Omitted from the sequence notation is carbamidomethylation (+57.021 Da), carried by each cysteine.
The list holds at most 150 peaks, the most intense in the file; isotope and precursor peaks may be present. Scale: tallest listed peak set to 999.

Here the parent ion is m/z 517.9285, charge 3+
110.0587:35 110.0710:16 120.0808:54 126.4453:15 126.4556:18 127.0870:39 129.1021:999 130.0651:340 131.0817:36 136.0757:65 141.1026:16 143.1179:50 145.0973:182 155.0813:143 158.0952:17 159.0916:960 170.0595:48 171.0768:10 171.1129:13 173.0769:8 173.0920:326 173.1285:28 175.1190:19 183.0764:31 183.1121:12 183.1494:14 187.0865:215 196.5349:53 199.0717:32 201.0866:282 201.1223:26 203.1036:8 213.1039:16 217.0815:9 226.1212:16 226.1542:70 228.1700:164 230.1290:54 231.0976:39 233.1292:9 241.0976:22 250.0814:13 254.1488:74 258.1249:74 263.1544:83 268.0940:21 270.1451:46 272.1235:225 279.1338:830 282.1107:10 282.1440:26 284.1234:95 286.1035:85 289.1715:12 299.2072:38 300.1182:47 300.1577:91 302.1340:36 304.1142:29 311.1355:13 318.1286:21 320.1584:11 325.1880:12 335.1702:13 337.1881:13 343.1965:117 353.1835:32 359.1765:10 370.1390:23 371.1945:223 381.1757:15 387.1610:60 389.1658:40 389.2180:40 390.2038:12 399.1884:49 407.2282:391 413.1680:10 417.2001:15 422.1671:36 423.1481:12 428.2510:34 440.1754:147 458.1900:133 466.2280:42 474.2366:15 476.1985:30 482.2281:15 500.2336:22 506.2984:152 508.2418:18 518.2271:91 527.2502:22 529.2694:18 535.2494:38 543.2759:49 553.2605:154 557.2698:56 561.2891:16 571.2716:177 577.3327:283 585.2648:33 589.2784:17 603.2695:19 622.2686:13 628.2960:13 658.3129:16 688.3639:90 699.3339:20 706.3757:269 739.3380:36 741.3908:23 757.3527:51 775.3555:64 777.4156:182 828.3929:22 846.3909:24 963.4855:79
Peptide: ATESSIWAEAVKPY
Probability correct: 99%
Chemical formula: C71H106N16O23; Calculated monoisotopic mass: 1550.7617 Da; Intensity explained: 64%; Species: Sordaria macrospora; Termini: one end was not made by the enzyme
Peaks accounted for: {"279.1338": "y2+", "407.2282": "y3+", "506.2984": "y4+", "577.3327": "y5+", "289.1715": "y5++", "706.3757": "y6+", "777.4156": "y7+", "963.4855": "y8+", "173.0920": "b2+", "302.1340": "b3+", "389.1658": "b4+", "476.1985": "b5+", "589.2784": "b6+", "775.3555": "b7+", "846.3909": "b8+", "389.2180": "y3-H2O+", "390.2038": "y3-NH3+", "688.3639": "y6-H2O+", "155.0813": "b2-H2O+", "284.1234": "b3-H2O+", "458.1900": "b5-H2O+", "571.2716": "b6-H2O+", "757.3527": "b7-H2O+", "828.3929": "b8-H2O+", "145.0973": "a2+", "561.2891": "a6+", "143.1179": "int. AV-CO", "171.1129": "int. AV", "173.1285": "int. SI-CO", "183.0764": "int. AE-H2O", "183.1121": "int. SI-H2O", "199.0717": "int. ES-H2O", "201.0866": "int. AE", "201.1223": "int. SI", "203.1036": "int. TE-CO", "217.0815": "int. ES", "226.1542": "int. KP", "228.1700": "int. VK", "230.1290": "int. WA-CO", "231.0976": "int. TE", "258.1249": "int. WA", "272.1235": "int. AEA", "286.1035": "int. ESS-H2O", "299.2072": "int. AVK", "300.1182": "int. TES-H2O", "304.1142": "int. ESS", "318.1286": "int. TES", "371.1945": "int. AEAV", "417.2001": "int. ESSI", "428.2510": "int. EAVK", "474.2366": "int. SSIW", "136.0757": "imm Y", "159.0916": "imm W"}

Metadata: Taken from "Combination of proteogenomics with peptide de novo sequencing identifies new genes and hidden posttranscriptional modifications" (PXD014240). The sample comes from Sordaria macrospora. Enzyme used for proteolysis: trypsin.